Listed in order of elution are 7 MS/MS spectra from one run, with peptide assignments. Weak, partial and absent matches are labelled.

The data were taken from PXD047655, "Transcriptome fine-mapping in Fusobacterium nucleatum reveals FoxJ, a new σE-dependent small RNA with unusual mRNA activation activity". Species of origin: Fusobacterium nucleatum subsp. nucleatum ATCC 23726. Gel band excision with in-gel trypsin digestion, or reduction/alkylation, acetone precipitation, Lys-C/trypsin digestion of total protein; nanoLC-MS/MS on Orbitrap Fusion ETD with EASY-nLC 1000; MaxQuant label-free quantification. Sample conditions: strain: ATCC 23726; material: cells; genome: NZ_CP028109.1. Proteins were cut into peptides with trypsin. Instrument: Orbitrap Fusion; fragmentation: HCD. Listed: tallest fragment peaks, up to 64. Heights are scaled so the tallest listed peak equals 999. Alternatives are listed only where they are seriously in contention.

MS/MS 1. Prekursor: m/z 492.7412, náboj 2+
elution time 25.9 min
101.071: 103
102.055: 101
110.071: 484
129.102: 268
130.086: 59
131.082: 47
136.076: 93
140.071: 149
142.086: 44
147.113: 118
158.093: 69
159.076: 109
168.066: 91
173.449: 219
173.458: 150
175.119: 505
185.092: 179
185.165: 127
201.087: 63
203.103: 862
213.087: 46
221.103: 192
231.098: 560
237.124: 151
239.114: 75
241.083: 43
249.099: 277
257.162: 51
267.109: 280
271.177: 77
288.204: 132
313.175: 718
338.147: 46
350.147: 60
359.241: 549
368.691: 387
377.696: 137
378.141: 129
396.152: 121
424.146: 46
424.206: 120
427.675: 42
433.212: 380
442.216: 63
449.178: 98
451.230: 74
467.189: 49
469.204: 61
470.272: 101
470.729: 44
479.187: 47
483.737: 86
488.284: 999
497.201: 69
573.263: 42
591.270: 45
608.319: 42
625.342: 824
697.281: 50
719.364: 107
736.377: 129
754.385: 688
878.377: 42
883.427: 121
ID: TEEHEALR (99%)
PTMs: none; Elemental formula: C40H65N13O16; Theoretical neutral mass: 983.4672 Da; Mass error: +0.6 ppm
Annotation:
175.12 y_1
288.20 y_2
359.24 y_3
488.28 y_4
625.34 y_5
313.18 y_5 2+
754.39 y_6
377.70 y_6 2+
883.43 y_7
442.22 y_7 2+
231.10 b_2
497.20 b_4
697.28 b_6
158.09 y_1-NH3
271.18 y_2-NH3
470.27 y_4-H2O
608.32 y_5-NH3
736.38 y_6-H2O
368.69 y_6-H2O 2+
433.21 y_7-H2O 2+
213.09 b_2-H2O
479.19 b_4-H2O
203.10 a_2
469.20 a_4
483.74 p-H2O 2+
201.09 internal EA
239.11 internal EH-CO
249.10 internal EH-H2O
267.11 internal EH
338.15 internal HEA
378.14 internal EEH-H2O
396.15 internal EEH
451.23 internal HEAL
467.19 internal EHEA
102.06 Imm-E
110.07 Imm-H

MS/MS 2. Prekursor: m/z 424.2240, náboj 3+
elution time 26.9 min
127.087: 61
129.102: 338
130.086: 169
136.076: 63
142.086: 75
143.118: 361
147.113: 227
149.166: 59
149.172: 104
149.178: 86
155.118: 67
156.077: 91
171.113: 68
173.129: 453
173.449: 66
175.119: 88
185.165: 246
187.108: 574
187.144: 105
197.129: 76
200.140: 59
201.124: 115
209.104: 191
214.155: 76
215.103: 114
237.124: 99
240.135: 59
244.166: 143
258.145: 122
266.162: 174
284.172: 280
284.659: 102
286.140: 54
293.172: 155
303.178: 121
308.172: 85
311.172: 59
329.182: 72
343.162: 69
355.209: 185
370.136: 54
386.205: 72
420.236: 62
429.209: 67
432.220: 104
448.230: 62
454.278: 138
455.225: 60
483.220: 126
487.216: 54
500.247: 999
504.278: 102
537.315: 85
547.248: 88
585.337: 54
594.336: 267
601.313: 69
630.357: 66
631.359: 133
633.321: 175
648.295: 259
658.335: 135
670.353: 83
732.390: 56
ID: AK[Methyl]DGNIGM[Oxidation]VAHK (85%); alternatively something else (15%)
PTMs: methylation on K2 and oxidation on M8; Elemental formula: C53H91N17O17S; Theoretical neutral mass: 1269.6500 Da; Mass error: +0.2 ppm
Annotation:
147.11 y_1
284.17 y_2
355.21 y_3
454.28 y_4
601.31 y_5
658.34 y_6
214.16 b_2
329.18 b_3
386.21 b_4
500.25 b_5
670.35 b_7
129.10 y_1-H2O
130.09 y_1-NH3
266.16 y_2-H2O
537.32 y_5-CH4SO
594.34 y_6-CH4SO
197.13 b_2-NH3
311.17 b_3-H2O
483.22 b_5-NH3
308.17 internal VAH
429.21 internal K[Methyl]DGN

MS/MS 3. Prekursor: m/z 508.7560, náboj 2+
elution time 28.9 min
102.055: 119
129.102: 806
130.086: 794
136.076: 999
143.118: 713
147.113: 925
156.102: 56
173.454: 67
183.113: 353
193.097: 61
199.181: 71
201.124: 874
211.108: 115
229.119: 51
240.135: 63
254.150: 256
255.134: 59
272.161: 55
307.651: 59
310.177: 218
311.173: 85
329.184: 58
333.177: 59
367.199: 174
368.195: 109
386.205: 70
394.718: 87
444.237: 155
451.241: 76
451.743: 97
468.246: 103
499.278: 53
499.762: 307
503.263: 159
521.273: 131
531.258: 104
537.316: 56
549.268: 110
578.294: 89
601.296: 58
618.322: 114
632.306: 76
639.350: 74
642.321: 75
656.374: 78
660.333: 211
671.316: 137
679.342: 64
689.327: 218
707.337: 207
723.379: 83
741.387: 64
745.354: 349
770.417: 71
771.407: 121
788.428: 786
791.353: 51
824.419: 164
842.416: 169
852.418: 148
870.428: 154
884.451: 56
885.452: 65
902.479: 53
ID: EK[Methyl]GGYTGYK (90%)
PTMs: methylation on K2; Elemental formula: C46H69N11O15; Theoretical neutral mass: 1015.4975 Da; Mass error: -0.0 ppm
Annotation:
147.11 y_1
310.18 y_2
367.20 y_3
468.25 y_4
745.35 y_7
444.24 y_8 2+
272.16 b_2
329.18 b_3
386.21 b_4
549.27 b_5
707.34 b_7
129.10 y_1-H2O
130.09 y_1-NH3
254.15 b_2-H2O
255.13 b_2-NH3
311.17 b_3-H2O
368.20 b_4-H2O
531.26 b_5-H2O
632.31 b_6-H2O
689.33 b_7-H2O
102.06 a_1
521.27 a_5
679.34 a_7
136.08 Imm-Y

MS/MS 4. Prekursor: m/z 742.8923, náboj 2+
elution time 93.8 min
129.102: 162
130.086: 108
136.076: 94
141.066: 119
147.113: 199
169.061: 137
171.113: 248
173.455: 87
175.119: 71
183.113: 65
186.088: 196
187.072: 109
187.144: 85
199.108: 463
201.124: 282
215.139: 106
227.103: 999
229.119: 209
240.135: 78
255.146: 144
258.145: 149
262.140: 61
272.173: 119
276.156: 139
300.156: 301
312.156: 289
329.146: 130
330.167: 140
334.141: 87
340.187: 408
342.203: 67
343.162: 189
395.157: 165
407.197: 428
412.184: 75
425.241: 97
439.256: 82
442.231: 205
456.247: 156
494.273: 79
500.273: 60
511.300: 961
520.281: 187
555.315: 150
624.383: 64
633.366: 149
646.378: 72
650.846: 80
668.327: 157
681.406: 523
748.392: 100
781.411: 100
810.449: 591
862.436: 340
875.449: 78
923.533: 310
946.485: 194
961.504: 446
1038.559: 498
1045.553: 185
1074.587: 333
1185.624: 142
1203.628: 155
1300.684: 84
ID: LGEFN[Deamidated]LEGIPAAPR (99%)
PTMs: deamidation on N5; Elemental formula: C67H105N17O21; Theoretical neutral mass: 1483.7671 Da; Mass error: +2.0 ppm
Annotation:
175.12 y_1
272.17 y_2
511.30 y_5
624.38 y_6
681.41 y_7
810.45 y_8
923.53 y_9
1038.56 y_10
1185.62 y_11
171.11 b_2
300.16 b_3
255.15 y_2-NH3
494.27 y_5-NH3
240.14 internal PAA
334.14 internal GEF

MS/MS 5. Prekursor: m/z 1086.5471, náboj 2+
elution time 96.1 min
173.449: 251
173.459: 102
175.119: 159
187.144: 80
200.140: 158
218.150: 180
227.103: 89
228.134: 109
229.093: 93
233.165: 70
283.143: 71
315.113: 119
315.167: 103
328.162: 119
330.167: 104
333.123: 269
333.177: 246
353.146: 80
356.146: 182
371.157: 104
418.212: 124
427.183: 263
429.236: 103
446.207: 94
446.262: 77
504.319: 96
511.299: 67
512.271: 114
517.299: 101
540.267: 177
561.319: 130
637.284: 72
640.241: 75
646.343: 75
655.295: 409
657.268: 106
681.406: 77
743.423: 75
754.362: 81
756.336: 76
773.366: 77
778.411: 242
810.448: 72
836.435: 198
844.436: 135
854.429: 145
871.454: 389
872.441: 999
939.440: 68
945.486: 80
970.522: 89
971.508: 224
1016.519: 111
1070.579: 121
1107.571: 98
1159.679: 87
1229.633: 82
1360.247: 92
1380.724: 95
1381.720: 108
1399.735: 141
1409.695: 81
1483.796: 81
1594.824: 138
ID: MSNINNVTDIVVPEEALN[Deamidated]AK (99%)
PTMs: deamidation on N18; Elemental formula: C92H154N24O34S; Theoretical neutral mass: 2171.0780 Da; Mass error: +0.8 ppm
Annotation:
218.15 y_2
333.18 y_3
446.26 y_4
517.30 y_5
646.34 y_6
872.44 y_8
971.51 y_9
1070.58 y_10
1399.74 y_13
333.12 b_3
446.21 b_4
773.37 b_7
200.14 y_2-H2O
315.17 y_3-H2O
429.24 y_4-NH3
854.43 y_8-H2O
1381.72 y_13-H2O
1594.82 y_15-H2O
315.11 b_3-H2O
657.27 b_6-NH3
756.34 b_7-NH3
418.21 a_4
328.16 internal NNV
330.17 internal TDI
356.15 internal PEE
427.18 internal PEEA
540.27 internal PEEAL
655.30 internal PEEALN[Deamidated]

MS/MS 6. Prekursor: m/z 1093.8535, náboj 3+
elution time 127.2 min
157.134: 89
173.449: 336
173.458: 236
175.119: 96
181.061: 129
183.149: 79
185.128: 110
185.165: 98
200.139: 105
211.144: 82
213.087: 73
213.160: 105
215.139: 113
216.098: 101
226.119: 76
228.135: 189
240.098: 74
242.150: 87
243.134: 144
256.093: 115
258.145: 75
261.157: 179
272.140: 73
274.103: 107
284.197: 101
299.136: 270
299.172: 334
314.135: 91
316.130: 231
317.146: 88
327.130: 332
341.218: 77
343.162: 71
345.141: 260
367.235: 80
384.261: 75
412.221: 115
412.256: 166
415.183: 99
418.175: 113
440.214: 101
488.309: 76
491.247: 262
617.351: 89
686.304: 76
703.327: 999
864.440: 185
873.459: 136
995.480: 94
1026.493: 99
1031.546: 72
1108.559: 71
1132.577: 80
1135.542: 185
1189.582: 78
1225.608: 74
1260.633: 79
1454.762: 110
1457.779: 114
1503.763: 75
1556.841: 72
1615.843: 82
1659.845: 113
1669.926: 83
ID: ESGAIEQDADIVAFLYREEYYIPDTENK via the M+1 peak (60%); alternatively something else (40%)
Annotation:
261.16 y_2
491.25 y_4
703.33 y_6
1189.58 y_19 2+
274.10 b_3
345.14 b_4
686.30 y_6-NH3
343.16 y_6-H2O 2+
256.09 b_3-H2O
327.13 b_4-H2O
440.21 b_5-H2O
995.48 b_18-H2O 2+
317.15 a_4
216.10 internal SGA
242.15 internal GAI
284.20 internal IVA
314.14 internal PDT
415.18 internal DADI

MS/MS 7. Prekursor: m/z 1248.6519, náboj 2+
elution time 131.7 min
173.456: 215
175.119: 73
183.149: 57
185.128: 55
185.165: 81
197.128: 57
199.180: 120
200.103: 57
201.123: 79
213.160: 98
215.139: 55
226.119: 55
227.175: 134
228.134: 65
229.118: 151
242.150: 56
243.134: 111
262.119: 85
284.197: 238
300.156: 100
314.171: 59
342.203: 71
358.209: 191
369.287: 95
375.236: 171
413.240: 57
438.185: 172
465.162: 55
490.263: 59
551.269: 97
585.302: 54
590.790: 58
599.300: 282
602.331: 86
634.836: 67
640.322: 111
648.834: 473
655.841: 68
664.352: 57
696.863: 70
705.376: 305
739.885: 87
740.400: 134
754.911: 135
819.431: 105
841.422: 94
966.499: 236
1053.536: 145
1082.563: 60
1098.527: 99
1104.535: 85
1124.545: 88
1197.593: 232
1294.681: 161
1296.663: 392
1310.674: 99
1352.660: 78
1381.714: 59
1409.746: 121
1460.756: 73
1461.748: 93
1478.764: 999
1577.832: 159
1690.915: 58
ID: LLGIFSDDLGIDLGTSNTLIC[Carbamidomethyl]MK (45%); alternatively ILGIFSDDLGIDLGTSNTLIC[Carbamidomethyl]MK (45%)
The I/L forms fit the peaks equally well.
Annotation for the first candidate:
438.19 y_3
551.27 y_4
664.35 y_5
1124.55 y_10
1352.66 y_12
227.18 b_2
284.20 b_3
1098.53 y_20-NH3 2+
199.18 a_2